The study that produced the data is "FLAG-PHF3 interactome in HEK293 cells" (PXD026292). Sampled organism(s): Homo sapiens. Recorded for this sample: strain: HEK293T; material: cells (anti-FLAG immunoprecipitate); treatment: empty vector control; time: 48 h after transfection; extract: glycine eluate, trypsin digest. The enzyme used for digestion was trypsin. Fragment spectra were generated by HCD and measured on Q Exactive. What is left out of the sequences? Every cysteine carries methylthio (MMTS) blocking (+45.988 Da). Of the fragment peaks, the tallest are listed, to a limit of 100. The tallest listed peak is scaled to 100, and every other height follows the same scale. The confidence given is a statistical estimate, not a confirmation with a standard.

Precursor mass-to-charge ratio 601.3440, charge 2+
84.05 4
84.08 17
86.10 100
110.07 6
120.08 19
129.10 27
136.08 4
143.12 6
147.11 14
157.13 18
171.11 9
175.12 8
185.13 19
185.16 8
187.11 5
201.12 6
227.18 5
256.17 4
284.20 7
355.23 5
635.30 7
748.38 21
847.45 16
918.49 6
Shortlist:
  IAVAVLEETTR - 99%
Modified residues: none
Monoisotopic mass: 1200.6714 Da
Precursor neutral mass: 1200.673 Da
Assigned peaks:
175.12: y1
635.30: y5
748.38: y6
847.45: y7
918.49: y8
185.13: b2
284.20: b3
355.23: b4
157.13: a2
143.12: internal AV-CO
171.11: internal AV
84.05: imm. E-H2O
86.10: imm. L/I